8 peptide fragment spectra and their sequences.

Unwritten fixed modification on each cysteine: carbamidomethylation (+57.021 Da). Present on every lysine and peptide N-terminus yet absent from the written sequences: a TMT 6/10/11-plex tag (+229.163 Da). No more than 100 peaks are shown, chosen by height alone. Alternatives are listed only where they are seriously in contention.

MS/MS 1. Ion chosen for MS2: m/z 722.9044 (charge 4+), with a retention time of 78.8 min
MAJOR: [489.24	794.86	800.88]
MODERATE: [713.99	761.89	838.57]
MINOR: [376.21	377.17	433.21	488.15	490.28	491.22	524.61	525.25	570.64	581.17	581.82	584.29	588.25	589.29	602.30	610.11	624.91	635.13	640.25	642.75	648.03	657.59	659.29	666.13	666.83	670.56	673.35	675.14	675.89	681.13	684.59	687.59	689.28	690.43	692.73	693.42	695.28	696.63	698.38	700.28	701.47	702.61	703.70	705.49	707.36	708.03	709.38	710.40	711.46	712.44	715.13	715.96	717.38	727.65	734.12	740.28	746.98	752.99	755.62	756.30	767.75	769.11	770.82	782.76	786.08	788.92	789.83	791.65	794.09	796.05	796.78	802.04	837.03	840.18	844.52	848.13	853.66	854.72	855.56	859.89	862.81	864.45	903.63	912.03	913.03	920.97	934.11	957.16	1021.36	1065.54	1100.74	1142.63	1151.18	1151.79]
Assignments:
376.21 → y1
489.24 → y2
588.25 → y3
761.89 → y12-NH3++ or y12-H2O++
377.17 → y1 13C
490.28 → y2 13C
589.29 → y3 13C
Sequence: TAIGSFNGALSTVPVHEMGTTVIK
Confidence: 90%
Precursor error: +0.1 ppm | Intensity explained: 22% | Bond coverage: 3 of 23 | Order not shown by the fragments: T1-T21

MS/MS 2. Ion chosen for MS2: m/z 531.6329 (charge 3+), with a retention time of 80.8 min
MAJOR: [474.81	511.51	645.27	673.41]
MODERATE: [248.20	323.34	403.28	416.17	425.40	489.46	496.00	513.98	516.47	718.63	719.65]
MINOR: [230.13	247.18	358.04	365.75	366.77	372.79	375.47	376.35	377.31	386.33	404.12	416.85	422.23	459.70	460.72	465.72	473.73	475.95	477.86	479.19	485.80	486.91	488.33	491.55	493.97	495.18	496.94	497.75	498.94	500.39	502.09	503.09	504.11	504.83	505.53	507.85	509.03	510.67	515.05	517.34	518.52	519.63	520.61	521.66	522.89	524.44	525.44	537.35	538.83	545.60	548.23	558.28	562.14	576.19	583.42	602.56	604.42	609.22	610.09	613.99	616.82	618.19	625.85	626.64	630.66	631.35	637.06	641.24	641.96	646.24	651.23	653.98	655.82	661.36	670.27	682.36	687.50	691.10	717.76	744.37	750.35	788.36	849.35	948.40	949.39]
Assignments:
645.27 → y5
323.34 → y5++
744.37 → y6
372.79 → y6++
422.23 → y7++
489.46 → b3
750.35 → b6
849.35 → b7
425.40 → b7++
948.40 → b8
474.81 → b8++
661.36 → b11++
416.17 → b7-H2O++
646.24 → y5 13C
949.39 → b8 13C
Sequence: TASSSSVVPYLPR
Confidence: 99%
Precursor error: -0.2 ppm | Intensity explained: 40% | Bond coverage: 5 of 12 | Protein match: Tyrosine-protein kinase ABL2 (Abl2, Q4JIM5) | Order not shown by the fragments: T1-S3, P9-L11, P12-R13

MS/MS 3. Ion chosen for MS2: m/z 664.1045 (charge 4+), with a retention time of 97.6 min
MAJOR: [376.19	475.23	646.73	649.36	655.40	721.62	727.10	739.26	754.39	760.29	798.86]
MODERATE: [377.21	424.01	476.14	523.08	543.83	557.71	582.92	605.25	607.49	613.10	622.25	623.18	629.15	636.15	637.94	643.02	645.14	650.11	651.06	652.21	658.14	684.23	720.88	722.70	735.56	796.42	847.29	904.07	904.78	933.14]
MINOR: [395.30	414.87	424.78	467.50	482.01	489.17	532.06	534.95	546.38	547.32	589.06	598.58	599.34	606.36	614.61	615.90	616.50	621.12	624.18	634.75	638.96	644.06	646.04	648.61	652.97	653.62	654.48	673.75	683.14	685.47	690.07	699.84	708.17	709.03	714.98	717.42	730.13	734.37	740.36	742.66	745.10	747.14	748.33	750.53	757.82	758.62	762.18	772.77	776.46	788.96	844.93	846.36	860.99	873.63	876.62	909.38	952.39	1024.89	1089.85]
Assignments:
376.19 → y1
475.23 → y2
739.26 → y11++
796.42 → y12++
860.99 → y13++
846.36 → b6
646.73 → b10++
754.39 → b12++
933.14 → b15++
476.14 → y2 13C
Sequence: FIIGSVSEDNSEDEISNLVK
Confidence: 99%
Precursor error: -0.4 ppm | Intensity explained: 23% | Bond coverage: 9 of 19 | Protein match: Acetyl-CoA carboxylase 1 (Acaca, Q5SWU9) | Order not shown by the fragments: F1-V6, S11-E12, D13-I15, S16-L18

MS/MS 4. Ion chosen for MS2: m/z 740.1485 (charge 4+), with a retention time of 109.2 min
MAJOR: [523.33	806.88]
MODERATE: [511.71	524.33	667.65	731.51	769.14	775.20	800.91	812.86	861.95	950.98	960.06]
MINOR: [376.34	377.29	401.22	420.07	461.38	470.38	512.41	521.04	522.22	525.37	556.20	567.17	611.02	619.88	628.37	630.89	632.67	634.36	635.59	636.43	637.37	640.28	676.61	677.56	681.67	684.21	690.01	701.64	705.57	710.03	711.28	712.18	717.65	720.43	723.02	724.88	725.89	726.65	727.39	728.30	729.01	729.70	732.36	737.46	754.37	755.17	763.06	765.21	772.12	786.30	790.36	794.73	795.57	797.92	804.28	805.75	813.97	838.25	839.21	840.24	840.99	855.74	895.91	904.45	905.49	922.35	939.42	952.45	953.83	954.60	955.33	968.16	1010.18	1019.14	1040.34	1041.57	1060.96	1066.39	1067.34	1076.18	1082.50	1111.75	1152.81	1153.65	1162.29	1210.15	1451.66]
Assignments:
376.34 → y1
523.33 → y2
636.43 → y3
804.28 → y13++
1040.34 → b7
725.89 → b11++
720.43 → y4-NH3
950.98 → y16-H2O++ or y16-NH3++
377.29 → y1 13C
524.33 → y2 13C
637.37 → y3 13C
Sequence: GYCEVTTPTLVQTQVEGGATLFK
Confidence: 99%
Precursor error: +0.9 ppm | Intensity explained: 23% | Bond coverage: 6 of 22 | Protein match: Asparagine--tRNA ligase, cytoplasmic (Nars1, Q8BP47) | Order not shown by the fragments: G1-T7, P8-L10, Q12-T20

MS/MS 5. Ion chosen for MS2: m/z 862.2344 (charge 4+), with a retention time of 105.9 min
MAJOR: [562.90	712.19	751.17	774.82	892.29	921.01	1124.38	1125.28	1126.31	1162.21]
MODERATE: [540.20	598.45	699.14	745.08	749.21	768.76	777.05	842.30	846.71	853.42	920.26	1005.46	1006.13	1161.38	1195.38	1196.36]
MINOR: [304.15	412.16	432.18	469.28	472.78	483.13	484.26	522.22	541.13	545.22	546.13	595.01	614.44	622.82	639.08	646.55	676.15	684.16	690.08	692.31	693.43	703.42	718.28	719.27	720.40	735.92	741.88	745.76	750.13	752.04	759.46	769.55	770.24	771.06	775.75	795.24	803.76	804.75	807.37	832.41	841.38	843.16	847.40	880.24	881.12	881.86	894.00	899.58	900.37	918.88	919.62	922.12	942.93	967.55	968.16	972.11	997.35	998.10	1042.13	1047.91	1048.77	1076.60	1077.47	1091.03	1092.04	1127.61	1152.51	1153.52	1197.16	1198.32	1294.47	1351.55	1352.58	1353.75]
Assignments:
432.18 → y3
545.22 → y4
692.31 → y5
749.21 → y6
880.24 → y7
1124.38 → y9
1195.38 → y10
598.45 → y10++
1294.47 → y11
1351.55 → y12
803.76 → y15++
832.41 → y16++
881.86 → y17++
777.05 → b10++
842.30 → b11++
892.29 → b12++
921.01 → b13++
1047.91 → b16++
1076.60 → b17++
1126.31 → b18++
1161.38 → b19++
412.16 → a2
562.90 → y9++ or b6-H2O++
546.13 → y4 13C
750.13 → y6 13C
881.12 → y7 13C
1125.28 → y9 13C
1196.36 → y10 13C
1352.58 → y12 13C
Sequence: LPFKPTTPVIMVGPGTGVAPFMGFIQER
Confidence: 99%
Precursor error: +0.4 ppm | Intensity explained: 44% | Bond coverage: 13 of 27 | Protein match: NADPH--cytochrome P450 reductase (Por, P37040) | Order not shown by the fragments: L1-I10, P14-T16, P20-F21, Q26-R28

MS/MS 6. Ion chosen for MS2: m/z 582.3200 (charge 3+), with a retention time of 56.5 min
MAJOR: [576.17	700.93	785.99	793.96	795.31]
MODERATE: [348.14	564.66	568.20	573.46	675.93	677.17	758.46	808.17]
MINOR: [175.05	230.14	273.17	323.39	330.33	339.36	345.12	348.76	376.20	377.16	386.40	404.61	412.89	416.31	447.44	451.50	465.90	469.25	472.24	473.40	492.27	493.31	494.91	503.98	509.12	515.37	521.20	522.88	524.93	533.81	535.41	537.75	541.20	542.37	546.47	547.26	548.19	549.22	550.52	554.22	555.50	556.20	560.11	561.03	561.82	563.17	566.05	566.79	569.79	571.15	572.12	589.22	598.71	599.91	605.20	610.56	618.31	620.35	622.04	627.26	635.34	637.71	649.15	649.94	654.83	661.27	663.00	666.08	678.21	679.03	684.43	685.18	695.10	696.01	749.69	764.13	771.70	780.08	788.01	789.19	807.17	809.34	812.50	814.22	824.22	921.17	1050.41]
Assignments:
175.05 → y1
348.14 → y3++
469.25 → y5++
563.17 → y7++
376.20 → y7+++
627.26 → y8++
700.93 → y9++
345.12 → b1
492.27 → b2
620.35 → b3
677.17 → b4
808.17 → b5
1050.41 → b7
785.99 → b9++
576.17 → precursor-H2O+++
809.34 → b5 13C
Sequence: DFQGMLEYKR
Confidence: 99%
Precursor error: -0.1 ppm | Intensity explained: 30% | Bond coverage: 7 of 9 | Protein match: Unconventional myosin-Va (Myo5a, Q99104) | Order not shown by the fragments: L6-E7, Y8-K9

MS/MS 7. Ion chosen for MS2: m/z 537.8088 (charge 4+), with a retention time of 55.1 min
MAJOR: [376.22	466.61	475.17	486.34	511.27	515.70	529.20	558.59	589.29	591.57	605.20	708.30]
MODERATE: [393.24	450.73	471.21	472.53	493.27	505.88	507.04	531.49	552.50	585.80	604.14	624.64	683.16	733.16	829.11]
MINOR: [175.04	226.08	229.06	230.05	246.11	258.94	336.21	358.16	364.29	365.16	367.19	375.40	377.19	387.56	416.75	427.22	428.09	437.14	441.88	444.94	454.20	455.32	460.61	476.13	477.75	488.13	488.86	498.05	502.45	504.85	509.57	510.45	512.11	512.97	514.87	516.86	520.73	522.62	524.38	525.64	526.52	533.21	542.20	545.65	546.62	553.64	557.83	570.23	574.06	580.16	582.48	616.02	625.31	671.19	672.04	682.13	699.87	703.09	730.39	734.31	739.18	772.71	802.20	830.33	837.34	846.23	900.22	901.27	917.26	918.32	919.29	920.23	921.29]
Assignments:
376.22 → y1
475.17 → y2
604.14 → y3
733.16 → y4
367.19 → y4++
589.29 → y6++
624.64 → y7++
739.18 → y9++
493.27 → y9+++
471.21 → b2
542.20 → b3
671.19 → b4
450.73 → b6++
486.34 → b7++
708.30 → b9++
772.71 → b10++
837.34 → b11++
393.24 → y6+++ or b5++
377.19 → y1 13C
476.13 → y2 13C
672.04 → b4 13C
734.31 → y4 13C
Sequence: LQAENDASKEEVK
Confidence: 99%
Precursor error: +0.9 ppm | Intensity explained: 34% | Bond coverage: 9 of 12 | Protein match: Kinesin-1 heavy chain (Kif5b, Q61768) | Order not shown by the fragments: L1-Q2, N5-D6, S8-K9

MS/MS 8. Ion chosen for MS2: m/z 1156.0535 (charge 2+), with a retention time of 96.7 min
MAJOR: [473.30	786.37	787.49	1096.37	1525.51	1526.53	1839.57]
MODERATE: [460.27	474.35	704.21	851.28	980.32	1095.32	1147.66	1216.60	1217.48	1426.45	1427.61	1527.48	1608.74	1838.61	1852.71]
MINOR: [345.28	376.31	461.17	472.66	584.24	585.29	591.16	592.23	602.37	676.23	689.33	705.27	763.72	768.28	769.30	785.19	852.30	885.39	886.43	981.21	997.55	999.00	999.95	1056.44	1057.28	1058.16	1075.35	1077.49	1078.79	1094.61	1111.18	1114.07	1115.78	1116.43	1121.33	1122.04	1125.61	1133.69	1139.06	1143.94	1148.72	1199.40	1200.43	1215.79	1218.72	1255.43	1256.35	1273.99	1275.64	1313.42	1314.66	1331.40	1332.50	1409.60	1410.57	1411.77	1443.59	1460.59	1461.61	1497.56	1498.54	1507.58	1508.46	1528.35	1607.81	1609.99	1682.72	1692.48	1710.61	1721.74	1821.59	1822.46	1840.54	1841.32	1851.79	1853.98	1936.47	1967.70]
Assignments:
473.30 → y2
602.37 → y3
689.33 → y4
786.37 → y5
885.39 → y6
1056.44 → y8
1216.60 → y9
1331.40 → y10
1460.59 → y11
460.27 → b2
591.16 → b3
704.21 → b4
851.28 → b5
980.32 → b6
1095.32 → b7
1255.43 → b8
1426.45 → b10
1525.51 → b11
1838.61 → b14
584.24 → y3-H2O
768.28 → y5-H2O
769.30 → y5-NH3
1199.40 → y9-NH3
1313.42 → y10-H2O
1507.58 → b11-H2O
1821.59 → b14-NH3
676.23 → a4
1497.56 → a11
461.17 → b2 13C
474.35 → y2 13C
592.23 → b3 13C
705.27 → b4 13C
787.49 → y5 13C
852.30 → b5 13C
981.21 → b6 13C
1057.28 → y8 13C
1461.61 → y11 13C
1822.46 → b14-NH3 13C
Sequence: DDMIFEDCGNVPSEPK
Confidence: 99%
Precursor error: +0.5 ppm | Intensity explained: 52% | Bond coverage: 12 of 15 | Protein match: Sodium/potassium-transporting ATPase subunit beta-1 (Atp1b1, P14094) | Order not shown by the fragments: D1-D2, G9-N10, P15-K16

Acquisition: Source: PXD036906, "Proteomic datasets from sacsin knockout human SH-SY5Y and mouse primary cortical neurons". Taxon: Mus musculus. Cleaved with trypsin. MS2 fragmentation method: CID. Low-resolution MS/MS; allow 0.5 m/z on fragment masses.